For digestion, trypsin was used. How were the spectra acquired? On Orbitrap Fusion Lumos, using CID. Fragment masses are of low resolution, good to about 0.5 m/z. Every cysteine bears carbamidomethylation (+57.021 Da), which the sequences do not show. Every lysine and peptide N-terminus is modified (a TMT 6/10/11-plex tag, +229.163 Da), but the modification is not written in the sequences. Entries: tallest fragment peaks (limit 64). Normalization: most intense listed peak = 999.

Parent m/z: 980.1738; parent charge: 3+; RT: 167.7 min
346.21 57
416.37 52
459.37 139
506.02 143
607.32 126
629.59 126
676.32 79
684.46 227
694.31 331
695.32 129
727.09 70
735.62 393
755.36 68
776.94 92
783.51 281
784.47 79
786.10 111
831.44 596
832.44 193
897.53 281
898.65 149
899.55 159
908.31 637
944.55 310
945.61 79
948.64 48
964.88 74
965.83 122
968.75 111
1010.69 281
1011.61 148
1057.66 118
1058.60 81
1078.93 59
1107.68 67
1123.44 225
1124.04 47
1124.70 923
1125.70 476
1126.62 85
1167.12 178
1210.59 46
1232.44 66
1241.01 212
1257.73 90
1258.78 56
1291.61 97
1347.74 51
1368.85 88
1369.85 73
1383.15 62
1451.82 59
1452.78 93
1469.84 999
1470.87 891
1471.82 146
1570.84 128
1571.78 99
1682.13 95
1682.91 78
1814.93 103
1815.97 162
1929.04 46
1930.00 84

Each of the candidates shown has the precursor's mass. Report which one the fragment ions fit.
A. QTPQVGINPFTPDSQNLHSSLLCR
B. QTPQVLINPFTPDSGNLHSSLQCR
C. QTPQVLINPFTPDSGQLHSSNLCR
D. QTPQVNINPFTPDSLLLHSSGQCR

Choice D, QTPQVNINPFTPDSLLLHSSGQCR.

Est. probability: 0.99
Explained peaks: 1469.84: b11 or y13 | 1124.70: b8 | 908.31: y16(2+) | 831.44: y7 | 1125.70: b8 13C | 735.62: y13(2+) | 694.31: y6 | 944.55: y8 | 897.53: b6 | 783.51: b5 | 1010.69: b7 | 684.46: b4 | 1123.44: b18(2+) | 1241.01: y22(2+) | 832.44: y7 13C | 1167.12: b19(2+) | 898.65: b6 13C | 1011.61: b7 13C | 506.02: b7(2+) | 459.37: b2 | 695.32: y6 13C | 1570.84: y14 | 629.59: y11(2+) | 607.32: y5 | 1057.66: y9 | 786.10: y14(2+) | 1814.93: y16 | 1571.78: y14 13C | 1291.61: y23(2+) | 1452.78: y13-NH3 or b11-NH3 | 776.94: y14-H2O(2+) | 1257.73: y11 | 1368.85: b10 | 1058.60: y9 13C | 784.47: b5 13C | 945.61: y8 13C | 676.32: y6-H2O | 964.88: y17(2+) | 1369.85: b10 13C | 1107.68: b8-NH3 | 1078.93: y19(2+) | 1258.78: y11 13C | 416.37: y7(2+) | 1929.04: y17